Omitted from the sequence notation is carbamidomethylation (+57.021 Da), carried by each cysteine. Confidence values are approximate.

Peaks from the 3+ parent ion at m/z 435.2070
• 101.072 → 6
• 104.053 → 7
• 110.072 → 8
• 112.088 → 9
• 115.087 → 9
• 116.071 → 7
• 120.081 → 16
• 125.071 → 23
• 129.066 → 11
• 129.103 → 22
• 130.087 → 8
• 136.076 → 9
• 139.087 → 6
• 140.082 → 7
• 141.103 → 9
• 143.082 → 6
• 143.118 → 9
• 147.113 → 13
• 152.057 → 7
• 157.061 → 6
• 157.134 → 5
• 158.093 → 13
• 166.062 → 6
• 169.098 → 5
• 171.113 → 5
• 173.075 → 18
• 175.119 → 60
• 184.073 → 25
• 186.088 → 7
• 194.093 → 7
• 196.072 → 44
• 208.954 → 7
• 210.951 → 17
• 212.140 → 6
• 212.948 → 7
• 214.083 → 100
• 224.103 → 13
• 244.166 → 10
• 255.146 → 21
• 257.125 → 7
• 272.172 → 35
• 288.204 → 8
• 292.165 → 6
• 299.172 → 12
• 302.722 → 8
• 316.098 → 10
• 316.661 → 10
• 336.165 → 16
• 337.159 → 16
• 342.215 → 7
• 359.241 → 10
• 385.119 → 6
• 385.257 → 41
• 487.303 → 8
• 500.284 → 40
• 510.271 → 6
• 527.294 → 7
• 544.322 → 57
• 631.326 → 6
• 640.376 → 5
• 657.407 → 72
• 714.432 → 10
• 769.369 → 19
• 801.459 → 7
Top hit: none found

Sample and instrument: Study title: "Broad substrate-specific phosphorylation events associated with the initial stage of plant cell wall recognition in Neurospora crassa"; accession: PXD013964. Sample organism: Neurospora crassa. The sample: strain: FGSC 2489; genotype: wild type; medium: Vogel's salts, pre-grown on 2% sucrose; treatment: D-glucose; dose: 2 mM; time: 2 minute; extract: IMAC phosphopeptide enrichment. Measured on Q Exactive.